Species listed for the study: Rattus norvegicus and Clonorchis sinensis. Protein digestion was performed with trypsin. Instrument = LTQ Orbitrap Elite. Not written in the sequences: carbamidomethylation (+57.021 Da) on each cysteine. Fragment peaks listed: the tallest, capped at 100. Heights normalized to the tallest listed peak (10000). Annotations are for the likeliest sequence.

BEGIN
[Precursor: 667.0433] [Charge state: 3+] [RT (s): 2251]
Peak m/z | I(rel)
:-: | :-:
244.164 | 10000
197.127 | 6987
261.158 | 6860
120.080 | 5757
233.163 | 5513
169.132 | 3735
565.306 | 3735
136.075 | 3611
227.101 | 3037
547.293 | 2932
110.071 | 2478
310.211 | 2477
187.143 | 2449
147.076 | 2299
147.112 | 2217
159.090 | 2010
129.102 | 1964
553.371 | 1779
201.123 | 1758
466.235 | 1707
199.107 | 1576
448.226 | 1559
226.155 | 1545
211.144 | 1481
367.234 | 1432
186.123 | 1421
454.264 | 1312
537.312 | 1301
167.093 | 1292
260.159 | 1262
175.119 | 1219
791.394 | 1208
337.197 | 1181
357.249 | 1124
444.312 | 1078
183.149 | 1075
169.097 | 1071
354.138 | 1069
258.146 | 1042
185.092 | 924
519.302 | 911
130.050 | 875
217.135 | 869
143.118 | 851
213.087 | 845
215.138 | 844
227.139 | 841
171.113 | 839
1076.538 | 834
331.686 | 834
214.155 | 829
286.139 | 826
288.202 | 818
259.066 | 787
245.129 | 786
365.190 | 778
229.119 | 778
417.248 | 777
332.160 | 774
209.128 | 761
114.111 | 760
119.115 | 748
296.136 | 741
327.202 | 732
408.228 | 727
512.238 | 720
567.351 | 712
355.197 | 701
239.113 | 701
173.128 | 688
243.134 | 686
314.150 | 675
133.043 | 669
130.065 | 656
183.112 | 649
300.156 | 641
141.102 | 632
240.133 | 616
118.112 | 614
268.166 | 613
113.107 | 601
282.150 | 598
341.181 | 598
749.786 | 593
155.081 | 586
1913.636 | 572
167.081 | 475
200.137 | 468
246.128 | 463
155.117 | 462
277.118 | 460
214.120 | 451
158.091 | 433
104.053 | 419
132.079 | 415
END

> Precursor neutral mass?
Mass (neutral) 1998.108 Da, computed as (m/z − 1.00728) × 3.

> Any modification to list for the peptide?
None to report.

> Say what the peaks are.
y1 = 147.112, y2 = 244.164, y3 = 357.249, y5 = 553.371, b2 = 171.113, b4 = 365.190, b5 = 466.235, b6 = 565.306, b7(2+) = 331.686, b8 = 791.394, b11 = 1076.538, y1-18 = 129.102, y2-18 = 226.155, y2-17 = 227.139, b5-18 = 448.226, b6-18 = 547.293, a2 = 143.118, a3 = 200.137, a4 = 337.197, a6 = 537.312, internal LSG-18 = 240.133, internal LSG = 258.146, internal GIP = 268.166, internal LGD = 286.139, internal GHT = 296.136, internal ELG = 300.156, internal IPV = 310.211, internal SGIP = 355.197, internal GIPV = 367.234, immonium H = 110.071

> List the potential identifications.
GLGHTVPELGDLSGIPVIPK
Match probability: 99%

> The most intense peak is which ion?
That's y2 at m/z 244.164, in other words the last 2 residues (PK), charge 1+.

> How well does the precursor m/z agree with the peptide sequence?
m/z (calc) = 667.0456; error = -3.5 ppm.